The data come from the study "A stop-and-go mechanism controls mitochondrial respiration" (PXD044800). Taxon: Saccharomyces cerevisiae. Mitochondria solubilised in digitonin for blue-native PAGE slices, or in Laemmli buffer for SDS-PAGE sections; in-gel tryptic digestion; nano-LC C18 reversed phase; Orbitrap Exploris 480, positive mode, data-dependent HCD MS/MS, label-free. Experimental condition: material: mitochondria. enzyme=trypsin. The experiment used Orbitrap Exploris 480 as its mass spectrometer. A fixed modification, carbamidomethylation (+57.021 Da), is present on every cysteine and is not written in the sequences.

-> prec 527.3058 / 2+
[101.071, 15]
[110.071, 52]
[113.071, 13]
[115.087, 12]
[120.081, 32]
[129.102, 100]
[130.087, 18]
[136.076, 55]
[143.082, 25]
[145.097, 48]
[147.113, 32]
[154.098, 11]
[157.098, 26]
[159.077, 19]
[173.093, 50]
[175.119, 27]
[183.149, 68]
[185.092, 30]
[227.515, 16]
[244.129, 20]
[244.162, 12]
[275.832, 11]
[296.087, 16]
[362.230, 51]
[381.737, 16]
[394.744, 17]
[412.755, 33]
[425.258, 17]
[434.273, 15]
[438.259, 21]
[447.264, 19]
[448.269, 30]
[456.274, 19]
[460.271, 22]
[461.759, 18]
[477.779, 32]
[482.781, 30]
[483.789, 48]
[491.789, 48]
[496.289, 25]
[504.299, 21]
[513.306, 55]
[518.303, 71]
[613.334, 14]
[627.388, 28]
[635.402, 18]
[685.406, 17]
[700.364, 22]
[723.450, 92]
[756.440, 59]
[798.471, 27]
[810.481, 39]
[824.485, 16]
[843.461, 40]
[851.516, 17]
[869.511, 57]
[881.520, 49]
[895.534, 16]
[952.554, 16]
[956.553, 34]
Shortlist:
1. TAASPIE[Dehydrated]RVK (confidence 0.85)
PTMs: dehydration on E7
Formula: C46H80N14O14
Theoretical neutral mass: 1052.5978 Da
Precursor error: -0.8 ppm
Share of listed intensity explained: 35%
Bond coverage: 6 of 9
Measured neutral mass: 1052.597 Da
Order not fixed by the main ion series: P5-I6, E7-V9
What each peak is:
[101.071, 15] "?"
[110.071, 52] "?"
[113.071, 13] "?"
[115.087, 12] "?"
[120.081, 32] "?"
[129.102, 100] "y1-18"
[130.087, 18] "y1-17"
[136.076, 55] "?"
[143.082, 25] "?"
[145.097, 48] "a2"
[147.113, 32] "y1"
[154.098, 11] "?"
[157.098, 26] "?"
[159.077, 19] "?"
[173.093, 50] "b2"
[175.119, 27] "?"
[183.149, 68] "?"
[185.092, 30] "?"
[227.515, 16] "?"
[244.129, 20] "b3"
[244.162, 12] "?"
[275.832, 11] "?"
[296.087, 16] "?"
[362.230, 51] "y6^2+"
[381.737, 16] "?"
[394.744, 17] "?"
[412.755, 33] "?"
[425.258, 17] "?"
[434.273, 15] "?"
[438.259, 21] "?"
[447.264, 19] "?"
[448.269, 30] "?"
[456.274, 19] "?"
[460.271, 22] "?"
[461.759, 18] "?"
[477.779, 32] "?"
[482.781, 30] "?"
[483.789, 48] "?"
[491.789, 48] "?"
[496.289, 25] "y4-17"
[504.299, 21] "?"
[513.306, 55] "y4"
[518.303, 71] "prec-18^2+"
[613.334, 14] "?"
[627.388, 28] "?"
[635.402, 18] "?"
[685.406, 17] "?"
[700.364, 22] "?"
[723.450, 92] "y6"
[756.440, 59] "?"
[798.471, 27] "?"
[810.481, 39] "y7"
[824.485, 16] "?"
[843.461, 40] "?"
[851.516, 17] "?"
[869.511, 57] "?"
[881.520, 49] "y8"
[895.534, 16] "?"
[952.554, 16] "y9"
[956.553, 34] "?"